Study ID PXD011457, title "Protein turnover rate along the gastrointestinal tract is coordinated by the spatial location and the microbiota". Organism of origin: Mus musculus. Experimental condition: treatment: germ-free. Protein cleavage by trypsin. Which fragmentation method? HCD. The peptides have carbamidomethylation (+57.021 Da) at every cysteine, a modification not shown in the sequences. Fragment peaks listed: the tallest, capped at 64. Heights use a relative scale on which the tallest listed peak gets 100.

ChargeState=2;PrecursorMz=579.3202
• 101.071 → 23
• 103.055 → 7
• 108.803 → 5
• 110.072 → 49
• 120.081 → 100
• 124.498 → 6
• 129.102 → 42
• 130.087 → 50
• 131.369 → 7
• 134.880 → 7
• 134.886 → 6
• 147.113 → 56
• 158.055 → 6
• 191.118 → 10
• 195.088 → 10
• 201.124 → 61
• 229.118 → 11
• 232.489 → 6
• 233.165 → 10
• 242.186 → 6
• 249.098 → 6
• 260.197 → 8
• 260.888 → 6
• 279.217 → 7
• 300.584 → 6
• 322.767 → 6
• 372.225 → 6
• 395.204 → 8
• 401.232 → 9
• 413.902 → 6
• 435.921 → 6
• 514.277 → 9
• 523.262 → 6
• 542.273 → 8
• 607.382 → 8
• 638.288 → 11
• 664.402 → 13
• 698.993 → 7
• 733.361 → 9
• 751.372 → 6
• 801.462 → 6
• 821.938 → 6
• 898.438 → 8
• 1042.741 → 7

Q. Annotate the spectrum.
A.
120.081  imm(F)
201.124  a_2
147.113  y_1
130.087  y_1-NH3
110.072  imm(H)
129.102  y_1-H2O
101.071  imm(Q)
664.402  y_6
638.288  b_6
229.118  b_2
195.088  int. HG
733.361  b_7-H2O
401.232  y_7²⁺
260.197  y_2
607.382  y_5
898.438  b_8
395.204  int. HGSL
751.372  b_7
801.462  y_7
242.186  y_2-H2O

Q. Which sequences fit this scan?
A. DLQHGSLFLK - 0.99

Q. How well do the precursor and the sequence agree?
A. That is an error of +1.5 ppm, since the calculated m/z is 579.3193.

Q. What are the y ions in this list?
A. y1, y2, y5, y6 and y7.